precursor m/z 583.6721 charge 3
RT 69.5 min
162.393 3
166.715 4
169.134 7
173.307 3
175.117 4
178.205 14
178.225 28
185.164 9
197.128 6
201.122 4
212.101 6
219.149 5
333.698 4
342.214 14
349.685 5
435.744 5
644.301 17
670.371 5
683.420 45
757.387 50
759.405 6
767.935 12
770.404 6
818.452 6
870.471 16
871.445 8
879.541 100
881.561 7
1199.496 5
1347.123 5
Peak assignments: internal PV-CO 169.134 | y1 175.117 | internal PV 197.128 | internal PN 212.101 | y6-NH3(2+) 333.698 | y6(2+) 342.214 | b5 644.301 | y6 683.420 | b6 757.387 | b7 870.471 | y8 879.541
Potential peptides:
  TK[GG]DGQILPVPNVVVR, very likely
Explained intensity: 66% | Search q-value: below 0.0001 | Protein: Protein RCC2 (RCC2, Q9P258) | Neutral mass: 1747.994 Da

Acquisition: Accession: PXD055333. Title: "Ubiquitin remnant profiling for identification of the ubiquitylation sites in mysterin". Sample organism: Homo sapiens. Digestion: trypsin. Instrument = Orbitrap Fusion Lumos; fragmentation = HCD.